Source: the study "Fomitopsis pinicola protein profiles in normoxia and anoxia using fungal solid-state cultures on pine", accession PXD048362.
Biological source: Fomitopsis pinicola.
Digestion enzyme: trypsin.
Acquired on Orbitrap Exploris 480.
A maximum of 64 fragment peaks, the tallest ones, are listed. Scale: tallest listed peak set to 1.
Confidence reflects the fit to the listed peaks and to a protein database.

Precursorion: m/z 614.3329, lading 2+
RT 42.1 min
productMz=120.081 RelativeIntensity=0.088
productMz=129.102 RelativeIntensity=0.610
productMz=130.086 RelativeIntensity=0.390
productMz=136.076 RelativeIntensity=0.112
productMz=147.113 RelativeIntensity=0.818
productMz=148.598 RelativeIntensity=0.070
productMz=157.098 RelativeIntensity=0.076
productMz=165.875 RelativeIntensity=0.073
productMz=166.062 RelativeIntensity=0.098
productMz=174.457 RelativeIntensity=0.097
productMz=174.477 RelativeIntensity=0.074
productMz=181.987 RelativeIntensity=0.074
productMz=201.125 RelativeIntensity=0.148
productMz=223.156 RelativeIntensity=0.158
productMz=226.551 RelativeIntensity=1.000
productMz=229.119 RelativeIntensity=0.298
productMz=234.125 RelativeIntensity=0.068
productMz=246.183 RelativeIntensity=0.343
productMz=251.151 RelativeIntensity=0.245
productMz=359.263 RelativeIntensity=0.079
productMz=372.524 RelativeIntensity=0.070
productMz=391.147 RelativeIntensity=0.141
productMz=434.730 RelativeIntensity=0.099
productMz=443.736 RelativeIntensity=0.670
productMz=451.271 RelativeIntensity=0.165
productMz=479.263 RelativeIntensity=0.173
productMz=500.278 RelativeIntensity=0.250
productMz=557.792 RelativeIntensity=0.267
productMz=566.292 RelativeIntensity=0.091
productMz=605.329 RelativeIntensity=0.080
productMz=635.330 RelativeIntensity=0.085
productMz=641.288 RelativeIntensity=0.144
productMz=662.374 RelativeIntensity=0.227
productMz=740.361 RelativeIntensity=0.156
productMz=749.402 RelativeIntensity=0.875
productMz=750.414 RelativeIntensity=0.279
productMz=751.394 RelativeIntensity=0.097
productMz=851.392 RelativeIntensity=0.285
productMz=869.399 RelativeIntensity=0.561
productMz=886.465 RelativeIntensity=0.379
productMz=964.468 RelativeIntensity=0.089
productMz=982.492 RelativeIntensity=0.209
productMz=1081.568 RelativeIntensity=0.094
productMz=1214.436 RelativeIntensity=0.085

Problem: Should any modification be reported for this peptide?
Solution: The answer is no.

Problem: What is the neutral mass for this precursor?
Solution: 1226.651 Da, i.e. (m/z − 1.00728) × 2.

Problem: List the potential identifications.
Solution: IDLHSSSEIVK
Confidence: confident

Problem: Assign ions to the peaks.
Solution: 749.402: y(7)+; 147.113: y(1)+; 443.736: y(8)++; 129.102: y(1)-H2O+; 869.399: b(8)+; 130.086: y(1)-NH3+; 886.465: y(8)+; 246.183: y(2)+; 229.119: b(2)+; 851.392: b(8)-H2O+; 557.792: y(10)++; 500.278: y(9)++; 251.151: internal LH; 662.374: y(6)+; 982.492: b(9)+; 479.263: b(4)+; 451.271: a(4)+; 223.156: internal LH-CO; 740.361: b(7)+; 201.125: a(2)+; 391.147: internal SSSE; 434.730: y(8)-H2O++; 1081.568: b(10)+; 566.292: b(5)+; 964.468: b(9)-H2O+; 605.329: prec-H2O++; 359.263: y(3)+